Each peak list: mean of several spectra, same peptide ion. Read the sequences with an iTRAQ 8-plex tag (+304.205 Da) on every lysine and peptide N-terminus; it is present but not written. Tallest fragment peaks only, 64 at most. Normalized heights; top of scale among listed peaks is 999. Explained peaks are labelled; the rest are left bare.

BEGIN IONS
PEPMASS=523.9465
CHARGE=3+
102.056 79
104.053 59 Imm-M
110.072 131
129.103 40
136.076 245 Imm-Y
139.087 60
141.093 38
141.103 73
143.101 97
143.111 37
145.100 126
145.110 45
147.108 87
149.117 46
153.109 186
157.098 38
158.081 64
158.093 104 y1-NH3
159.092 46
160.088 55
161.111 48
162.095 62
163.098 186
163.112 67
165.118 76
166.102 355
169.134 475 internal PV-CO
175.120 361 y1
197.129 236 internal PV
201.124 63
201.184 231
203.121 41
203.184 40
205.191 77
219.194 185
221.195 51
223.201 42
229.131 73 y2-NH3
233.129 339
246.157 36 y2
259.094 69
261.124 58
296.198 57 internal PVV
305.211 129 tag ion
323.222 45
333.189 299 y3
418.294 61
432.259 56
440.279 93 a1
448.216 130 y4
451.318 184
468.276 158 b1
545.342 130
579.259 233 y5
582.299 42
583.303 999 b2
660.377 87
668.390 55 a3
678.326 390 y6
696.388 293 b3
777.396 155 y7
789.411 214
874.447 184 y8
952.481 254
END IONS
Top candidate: YDIPVVMDSAR - confident, 99%
PTMs: only the fixed ones; Share of listed intensity explained: 53%; Cleavages seen: 10 of 10; Species: Escherichia coli; Residues whose order the peaks leave open: none

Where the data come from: This sample is of Escherichia coli origin. Acquired with HCD fragmentation.